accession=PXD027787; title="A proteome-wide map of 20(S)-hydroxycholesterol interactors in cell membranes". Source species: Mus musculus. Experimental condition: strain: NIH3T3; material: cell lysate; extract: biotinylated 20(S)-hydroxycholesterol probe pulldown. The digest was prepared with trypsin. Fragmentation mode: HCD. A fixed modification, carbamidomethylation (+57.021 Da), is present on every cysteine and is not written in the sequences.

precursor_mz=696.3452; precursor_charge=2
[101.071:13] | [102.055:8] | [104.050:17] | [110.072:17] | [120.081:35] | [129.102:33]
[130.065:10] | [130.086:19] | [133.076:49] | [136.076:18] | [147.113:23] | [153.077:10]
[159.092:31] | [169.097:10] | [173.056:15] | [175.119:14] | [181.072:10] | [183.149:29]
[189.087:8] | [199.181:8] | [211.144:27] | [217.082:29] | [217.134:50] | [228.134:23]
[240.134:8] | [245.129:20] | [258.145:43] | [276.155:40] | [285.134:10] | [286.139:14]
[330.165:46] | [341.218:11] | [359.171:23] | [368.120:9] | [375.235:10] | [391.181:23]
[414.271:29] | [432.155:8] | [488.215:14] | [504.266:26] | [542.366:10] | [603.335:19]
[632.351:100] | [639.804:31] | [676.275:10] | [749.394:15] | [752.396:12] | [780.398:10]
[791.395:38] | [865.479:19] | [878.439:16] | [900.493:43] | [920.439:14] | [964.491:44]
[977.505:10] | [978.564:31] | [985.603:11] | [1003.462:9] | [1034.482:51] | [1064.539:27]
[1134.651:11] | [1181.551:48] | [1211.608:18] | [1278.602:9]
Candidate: LPFNEGMVLDEK - 0.99
Mods: none | Elemental formula: C62H98N14O20S | Calculated monoisotopic mass: 1390.6803 Da | Precursor error: -3.2 ppm | Share of listed intensity explained: 40% | Source protein: ATP-binding cassette sub-family B member 10, mitochondrial (Abcb10, Q9JI39) | Protein positions: 440-451 | Organism: Mus musculus | Measured neutral mass: 1390.676 Da
Peak identities:
- imm E, 102.06
- imm F, 120.08
- y1-H2O+, 129.10
- y1-NH3+, 130.09
- y1+, 147.11
- a2+, 183.15
- b2+, 211.14
- y2-H2O+, 258.15
- y2+, 276.16
- internal PFN, 359.17
- y3+, 391.18
- internal NEGM, 432.16
- internal PFNE, 488.22
- y4+, 504.27
- y5+, 603.34
- y11++, 639.80
- internal PFNEGM, 676.28
- y7+, 791.40
- y8+, 920.44
- y9+, 1034.48
- y10+, 1181.55
- y11+, 1278.60